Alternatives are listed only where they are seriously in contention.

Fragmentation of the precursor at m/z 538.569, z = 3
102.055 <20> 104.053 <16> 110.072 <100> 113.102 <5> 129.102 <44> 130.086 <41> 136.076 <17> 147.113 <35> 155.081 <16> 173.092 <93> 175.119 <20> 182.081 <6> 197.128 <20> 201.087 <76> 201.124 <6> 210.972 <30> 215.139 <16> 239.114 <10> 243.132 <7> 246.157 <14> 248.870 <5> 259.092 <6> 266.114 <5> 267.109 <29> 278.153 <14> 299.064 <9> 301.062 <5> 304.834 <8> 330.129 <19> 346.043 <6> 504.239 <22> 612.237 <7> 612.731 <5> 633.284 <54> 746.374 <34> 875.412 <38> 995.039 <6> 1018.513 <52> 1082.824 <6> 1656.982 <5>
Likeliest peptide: HEIEGHDM[Oxidation]EEIMK, very likely, 90%
Chemical formula: C66H104N18O25S2
Calculated monoisotopic mass: 1612.6861 Da
Intensity explained: 34%
Backbone bonds with an ion: 4 of 12
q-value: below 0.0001
Protein match: Bacilliredoxin BrxA (brxA, P54170)
Position in protein: 122-134
Observed mass: 1612.685 Da
Annotation: immonium H = 110.072; y1-18 = 129.102; y1-17 = 130.086; y1 = 147.113; b2 = 267.109; immonium E = 102.055; immonium M = 104.053; y2 = 278.153; a2 = 239.114; b10^2+ = 612.237

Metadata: Organism(s): Bacillus subtilis subsp. subtilis str. 168. The sample: strain: 168. The proteins had been digested by trypsin. The instrument in this experiment was Q Exactive.